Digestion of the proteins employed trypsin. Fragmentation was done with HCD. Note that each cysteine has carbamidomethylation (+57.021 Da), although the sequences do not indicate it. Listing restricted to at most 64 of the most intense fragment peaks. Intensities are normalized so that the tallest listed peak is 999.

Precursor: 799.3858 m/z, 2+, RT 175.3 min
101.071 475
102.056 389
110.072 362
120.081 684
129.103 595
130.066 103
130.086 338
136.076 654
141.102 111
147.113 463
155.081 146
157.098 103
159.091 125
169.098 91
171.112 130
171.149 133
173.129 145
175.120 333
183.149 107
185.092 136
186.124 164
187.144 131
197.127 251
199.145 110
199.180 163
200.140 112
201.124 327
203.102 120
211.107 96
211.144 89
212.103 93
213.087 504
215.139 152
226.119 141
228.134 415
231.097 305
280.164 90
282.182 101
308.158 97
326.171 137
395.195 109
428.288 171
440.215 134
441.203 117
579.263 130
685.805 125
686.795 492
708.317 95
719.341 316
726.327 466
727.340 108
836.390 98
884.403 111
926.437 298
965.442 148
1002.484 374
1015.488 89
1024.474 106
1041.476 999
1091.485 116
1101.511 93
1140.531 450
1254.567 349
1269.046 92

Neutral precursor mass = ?
Result 1596.757 Da; calc: (m/z − 1.00728) × 2.

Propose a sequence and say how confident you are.
ETLNVDSIFSESEK
Confidence: very high, 99%
Other candidates: none

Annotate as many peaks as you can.
1041.476 (y9) | 120.081 (immonium F) | 129.103 (y1-H2O) | 213.087 (b2-H2O) | 726.327 (y6) | 147.113 (y1) | 1140.531 (y10) | 228.134 (internal LN) | 102.056 (a1) | 1002.484 (b9-NH3) | 1254.567 (y11) | 130.086 (y1-NH3) | 201.124 (internal SI) | 231.097 (b2) | 926.437 (y8) | 197.127 (internal TL-H2O) | 215.139 (internal TL) | 173.129 (internal SI-CO) | 326.171 (b3-H2O) | 440.215 (b4-H2O) | 187.144 (internal TL-CO) | 579.263 (y5) | 203.102 (a2) | 441.203 (b4-NH3) | 200.140 (internal LN-CO) | 708.317 (y6-H2O)

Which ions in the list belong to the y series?
y1, y5, y6, y8, y9, y10 and y11.

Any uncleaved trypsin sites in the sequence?
Count: 0.

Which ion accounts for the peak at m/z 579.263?
m/z 579.263 is y5: the last 5 residues (SESEK), charge 1+.

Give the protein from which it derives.
Ubiquitin carboxyl-terminal hydrolase 53 (USP53, Q70EK8), residues 589 to 602.